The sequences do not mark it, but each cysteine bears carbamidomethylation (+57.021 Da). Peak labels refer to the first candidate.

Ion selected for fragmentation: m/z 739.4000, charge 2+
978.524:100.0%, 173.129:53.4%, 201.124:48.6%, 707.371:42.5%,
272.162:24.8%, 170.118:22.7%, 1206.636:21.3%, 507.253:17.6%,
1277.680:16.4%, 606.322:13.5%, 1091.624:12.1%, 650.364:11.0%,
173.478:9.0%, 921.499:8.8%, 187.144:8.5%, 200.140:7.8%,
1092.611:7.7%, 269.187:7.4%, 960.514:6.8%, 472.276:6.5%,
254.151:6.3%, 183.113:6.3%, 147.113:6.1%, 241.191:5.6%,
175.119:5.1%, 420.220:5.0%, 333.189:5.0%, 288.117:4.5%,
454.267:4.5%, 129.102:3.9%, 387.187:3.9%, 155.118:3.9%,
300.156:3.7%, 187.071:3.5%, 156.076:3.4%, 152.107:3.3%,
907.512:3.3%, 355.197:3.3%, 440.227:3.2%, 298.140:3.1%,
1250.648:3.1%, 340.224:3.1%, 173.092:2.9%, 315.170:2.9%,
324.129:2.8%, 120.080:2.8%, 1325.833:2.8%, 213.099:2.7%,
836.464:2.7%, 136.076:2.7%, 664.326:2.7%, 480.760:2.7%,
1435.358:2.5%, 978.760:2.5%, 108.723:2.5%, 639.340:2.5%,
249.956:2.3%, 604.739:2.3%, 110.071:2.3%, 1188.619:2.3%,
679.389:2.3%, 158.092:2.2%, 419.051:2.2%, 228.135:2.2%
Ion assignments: 175.12: y1 +R; 333.19: y3 +AS; 420.22: y4 +S; 507.25: y5 +S; 606.32: y6 +V; 707.37: y7 +T; 921.50: y8 +K(+86.04); 978.52: y9 +G; 1206.64: y11 +DI; 1277.68: y12 +A; 639.34: y12++; 201.12: b2 +SL; 272.16: b3 +A; 387.19: b4 +D; 158.09: y1-NH3; 960.51: y9-H2O; 480.76: y9-H2O++; 1188.62: y11-H2O; 183.11: b2-H2O; 254.15: b3-H2O; 173.13: a2; 187.07: int AD; 300.16: int LAD; 472.28: int GK(+86.04)TV
Ranked matches:
1. SLADIGK(+86.04)TVSSASR (confidence 90%)
PTMs: hydroxyisobutyrylation on K7; Theoretical neutral mass: 1476.7784 Da; Intensity explained: 69%; Bond coverage: 11 of 13

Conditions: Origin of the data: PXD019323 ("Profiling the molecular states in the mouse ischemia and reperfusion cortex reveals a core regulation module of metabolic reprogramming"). The sample analysed here came from Mus musculus. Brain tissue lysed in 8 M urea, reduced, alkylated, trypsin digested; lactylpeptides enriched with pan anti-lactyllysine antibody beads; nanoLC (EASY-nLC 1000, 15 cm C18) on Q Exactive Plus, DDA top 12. Peptides were produced with trypsin as the protease. The fragmentation method was HCD, and the measurements were made on Q Exactive Plus.